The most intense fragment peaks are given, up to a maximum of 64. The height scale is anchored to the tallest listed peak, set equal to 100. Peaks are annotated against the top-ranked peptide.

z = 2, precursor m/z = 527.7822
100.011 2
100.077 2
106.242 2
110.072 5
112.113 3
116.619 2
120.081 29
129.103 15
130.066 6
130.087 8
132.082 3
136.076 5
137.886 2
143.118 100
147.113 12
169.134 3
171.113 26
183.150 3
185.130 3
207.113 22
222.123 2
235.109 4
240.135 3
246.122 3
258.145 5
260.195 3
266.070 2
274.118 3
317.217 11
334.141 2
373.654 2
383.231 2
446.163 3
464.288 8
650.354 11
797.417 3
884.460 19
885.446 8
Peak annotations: y1 +K at 147.113, y2 +L at 260.195, y3 +G at 317.217, y4 +F at 464.288, y6 +GE at 650.354, y7 +F at 797.417, y8 +S at 884.460, b2 +AV at 171.113, b3 +S at 258.145, y1-H2O at 129.103, y1-NH3 at 130.087, b3-H2O at 240.135, a2 at 143.118, SF-CO internal at 207.113, SF internal at 235.109, FGE internal at 334.141, Imm-F at 120.081
ID: AVSFGEFGLK
Probability: 99%
Also possible: none in contention
Mods: none
Molecular formula: C50H75N11O14
Cleavages seen: 7 of 9
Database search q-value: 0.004
Source protein: Large ribosomal subunit protein uL16 (rplP, Q0K626)
Position in protein: 26-35
Organism: Cupriavidus necator
Termini: one end was not made by the enzyme
Residues the ladder does not order: A1-V2, G5-E6

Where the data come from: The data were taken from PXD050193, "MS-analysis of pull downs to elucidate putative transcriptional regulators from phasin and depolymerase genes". Sample organism: Cupriavidus necator H16. Biotinylated promoter DNA on streptavidin magnetic beads pulled down proteins from French-press lysates. Eluates were separated by SDS-PAGE, then in-gel reduced, alkylated and trypsin-digested, and desalted on C18 StageTips. Analysis used a 50 cm C18 nanoLC column on a Q Exactive HF, DDA top10 HCD. Sample conditions: strain: Re2058/pCB113 (derived from H16); material: promoter pull-down eluate from crude protein extract; medium: mineral salts medium with canola oil and urea; treatment: promoter DNA pull-down. Proteolysis was carried out with trypsin. Instrument: Q Exactive HF. Processing: isotope clusters collapsed and converted to charge 1; other peaks left as measured.